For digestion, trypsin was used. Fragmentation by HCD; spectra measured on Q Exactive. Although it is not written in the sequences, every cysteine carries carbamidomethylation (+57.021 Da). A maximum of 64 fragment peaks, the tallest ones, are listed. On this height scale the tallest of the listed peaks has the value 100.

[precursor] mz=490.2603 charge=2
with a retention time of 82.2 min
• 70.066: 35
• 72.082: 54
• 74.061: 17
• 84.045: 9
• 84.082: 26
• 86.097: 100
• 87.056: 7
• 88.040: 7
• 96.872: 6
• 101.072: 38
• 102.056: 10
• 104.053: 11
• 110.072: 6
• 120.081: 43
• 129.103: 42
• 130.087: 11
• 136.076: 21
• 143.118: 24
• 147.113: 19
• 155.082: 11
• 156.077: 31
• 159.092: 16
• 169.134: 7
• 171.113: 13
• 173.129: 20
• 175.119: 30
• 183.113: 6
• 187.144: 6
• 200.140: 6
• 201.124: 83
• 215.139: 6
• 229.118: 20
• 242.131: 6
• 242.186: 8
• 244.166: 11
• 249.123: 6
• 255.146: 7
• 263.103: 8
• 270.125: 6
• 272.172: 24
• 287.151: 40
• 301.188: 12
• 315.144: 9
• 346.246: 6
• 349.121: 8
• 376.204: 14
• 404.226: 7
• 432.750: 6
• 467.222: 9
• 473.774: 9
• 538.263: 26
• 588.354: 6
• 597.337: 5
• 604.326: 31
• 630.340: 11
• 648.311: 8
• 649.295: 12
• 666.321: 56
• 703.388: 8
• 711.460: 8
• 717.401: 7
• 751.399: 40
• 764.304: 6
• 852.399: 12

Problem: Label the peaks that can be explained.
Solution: {"E-H2O immonium": 84.045, "K-NH3 immonium": 84.082, "L/I immonium": 86.097, "a(1)+": 88.040, "E immonium": 102.056, "F immonium": 120.081, "y(1)-H2O+": 129.103, "y(1)-NH3+": 130.087, "y(1)+": 147.113, "a(2)+": 201.124, "b(2)+": 229.118, "y(3)+": 346.246, "y(6)++": 376.204, "y(7)++": 432.750, "y(5)+": 604.326, "y(6)+": 751.399}

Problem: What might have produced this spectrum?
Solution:
#1 DLFEEAKK - confident

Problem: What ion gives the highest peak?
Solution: At m/z 86.097: L/I immonium, corresponding to the immonium ion of leucine or isoleucine.